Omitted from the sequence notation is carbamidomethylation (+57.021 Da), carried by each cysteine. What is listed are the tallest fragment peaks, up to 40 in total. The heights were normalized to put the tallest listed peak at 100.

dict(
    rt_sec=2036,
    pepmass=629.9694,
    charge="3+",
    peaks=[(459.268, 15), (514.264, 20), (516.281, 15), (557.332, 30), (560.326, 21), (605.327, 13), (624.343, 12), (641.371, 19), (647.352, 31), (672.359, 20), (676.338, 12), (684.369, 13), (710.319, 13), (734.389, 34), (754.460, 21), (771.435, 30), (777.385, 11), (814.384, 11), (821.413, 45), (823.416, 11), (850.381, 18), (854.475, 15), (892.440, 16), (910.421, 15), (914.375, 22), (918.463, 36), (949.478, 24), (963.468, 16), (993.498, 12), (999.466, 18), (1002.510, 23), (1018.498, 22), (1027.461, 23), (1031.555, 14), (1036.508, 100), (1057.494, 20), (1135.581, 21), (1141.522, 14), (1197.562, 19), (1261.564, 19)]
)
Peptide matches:
  TINANIGM(ox)FGTM(ox)KEITD, 90%
Modifications: oxidation on M8 and oxidation on M12 | Chemical formula: C79H130N20O29S2 | Calculated monoisotopic mass: 1886.8754 Da | Mass error: +5.8 ppm | Matched intensity: 11% | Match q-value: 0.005 | Taxon: Arabidopsis thaliana | Observed mass: 1886.886 Da
Fragment matches:
* 514.264 = b5
* 684.369 = b7
* 814.384 = b8-17
* 910.421 = y8
* 993.498 = y9-64
* 1057.494 = y9

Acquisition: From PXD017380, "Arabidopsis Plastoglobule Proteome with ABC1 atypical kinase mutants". Sampled organism(s): Arabidopsis thaliana. Sample details: strain: Col-0; time: 2.5 weeks growth; medium: soil, 16 hour photoperiod. Digestion of the proteins employed trypsin. MS used: Q Exactive.